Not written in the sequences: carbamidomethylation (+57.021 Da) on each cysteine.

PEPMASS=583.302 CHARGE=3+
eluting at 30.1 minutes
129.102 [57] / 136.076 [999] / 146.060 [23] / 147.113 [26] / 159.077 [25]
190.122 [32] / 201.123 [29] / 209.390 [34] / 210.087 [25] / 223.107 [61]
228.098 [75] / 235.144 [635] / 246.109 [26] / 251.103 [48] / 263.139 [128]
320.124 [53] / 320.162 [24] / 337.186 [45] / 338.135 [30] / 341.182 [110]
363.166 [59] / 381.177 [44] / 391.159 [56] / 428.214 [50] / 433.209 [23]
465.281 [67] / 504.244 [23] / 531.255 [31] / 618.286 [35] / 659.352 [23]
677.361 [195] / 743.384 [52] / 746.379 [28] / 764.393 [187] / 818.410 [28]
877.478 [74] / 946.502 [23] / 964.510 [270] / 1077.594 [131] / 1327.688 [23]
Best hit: YVASSYLSLSPDKW[Trp->Kynurenin]K
P(correct): 90%
Modified residues: oxidation to kynurenine on W14 | Monoisotopic mass: 1746.8829 Da | Matched intensity: 90% | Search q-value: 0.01 | Residues whose order the peaks leave open: Y1-V2, A3-S4, S5-Y6, P11-D12
Peak labels:
y(1) +K	147.113
y(2) +W[Trp->Kynurenin]	337.186
y(3) +K	465.281
y(5) +PD	677.361
y(6) +S	764.393
y(7) +L	877.478
y(8) +S	964.510
y(9) +L	1077.594
y(11) +SY	1327.688
y(13)++ +AS	743.384
b(2) +YV	263.139
y(1)-H2O	129.102
y(2)-NH3	320.162
y(5)-H2O	659.352
y(6)-H2O	746.379
y(8)-H2O	946.502
a(2)	235.144
int AS	159.077
int LS	201.123
int SY-CO	223.107
int ASS-H2O	228.098
int ASS	246.109
int SY	251.103
int SSY-H2O	320.124
int SSY	338.135
int PDK	341.182
int SPDK	428.214
int PDKW[Trp->Kynurenin]	531.255
imm Y	136.076

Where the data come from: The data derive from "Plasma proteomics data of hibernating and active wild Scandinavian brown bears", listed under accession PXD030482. The specimen is from Ursus arctos arctos. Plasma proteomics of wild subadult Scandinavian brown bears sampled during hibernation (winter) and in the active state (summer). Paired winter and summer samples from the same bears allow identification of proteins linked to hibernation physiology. EDTA plasma denatured with deoxycholate, reduced, alkylated, 50K MWCO filtration, permeate trypsin digested, StageTip desalted; nanoLC (C18, 60 min gradient) Q Exactive HF, data-dependent top-20 HCD, positive mode. Conditions of this sample: material: blood plasma (EDTA); extract: 50K MWCO filter permeate. enzyme=trypsin. The fragmentation method was HCD, and the measurements were made on Q Exactive HF.